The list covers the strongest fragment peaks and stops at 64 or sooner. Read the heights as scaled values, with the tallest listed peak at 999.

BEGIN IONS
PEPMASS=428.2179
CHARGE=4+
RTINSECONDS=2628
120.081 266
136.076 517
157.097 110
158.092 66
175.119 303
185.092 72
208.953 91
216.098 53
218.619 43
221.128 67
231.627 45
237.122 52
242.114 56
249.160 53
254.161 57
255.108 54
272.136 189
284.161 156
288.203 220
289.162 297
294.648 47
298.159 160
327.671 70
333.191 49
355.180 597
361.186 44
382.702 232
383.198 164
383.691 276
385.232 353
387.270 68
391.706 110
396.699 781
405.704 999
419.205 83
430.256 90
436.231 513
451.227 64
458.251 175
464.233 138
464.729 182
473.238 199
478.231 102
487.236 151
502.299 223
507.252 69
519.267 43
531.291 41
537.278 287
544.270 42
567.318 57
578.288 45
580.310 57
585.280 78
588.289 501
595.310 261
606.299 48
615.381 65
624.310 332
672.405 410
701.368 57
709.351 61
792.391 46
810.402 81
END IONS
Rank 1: RPGFHNTYLSTFNR
Est. probability: 99%
Modified residues: none
Molecular formula: C77H112N24O21
Calculated mass: 1708.8434 Da
Precursor error: -0.5 ppm
Bonds covered: 11 of 13
Residues the ladder does not order: R1-P2, G3-F4
Marked peaks:
ion	m/z
y1	175.12
y2	289.16
y3	436.23
y3 2+	218.62
y4	537.28
y5	624.31
b2	254.16
b4	458.25
b5	595.31
b5 2+	298.16
b6	709.35
b6 2+	355.18
b6 3+	237.12
b7	810.40
b7 2+	405.70
b8 2+	487.24
y1-NH3	158.09
y2-NH3	272.14
y3-NH3	419.21
y4-H2O	519.27
y5-H2O	606.30
b5-NH3	578.29
b7-H2O	792.39
b7-H2O 2+	396.70
b8-H2O 2+	478.23
a4	430.26
a5	567.32
int(NT)	216.10
imm F	120.08
imm Y	136.08

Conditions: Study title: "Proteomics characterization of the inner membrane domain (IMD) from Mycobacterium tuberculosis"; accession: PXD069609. The analysed material came from Mycobacterium tuberculosis TBR27. Membrane domains of Mycobacterium tuberculosis were separated by sucrose density gradient into the inner membrane domain (IMD) and the conventional plasma membrane-cell wall fraction (PM-CW). Proteomes were compared in biological triplicates. A separate IP experiment used PyrD-HA to purify IMD vesicles, with wild-type as negative control. Conditions of this sample: material: inner membrane domain fraction; medium: Middlebrook 7H9 with OADC. The digestion used trypsin. Instrument for these spectra: Q Exactive.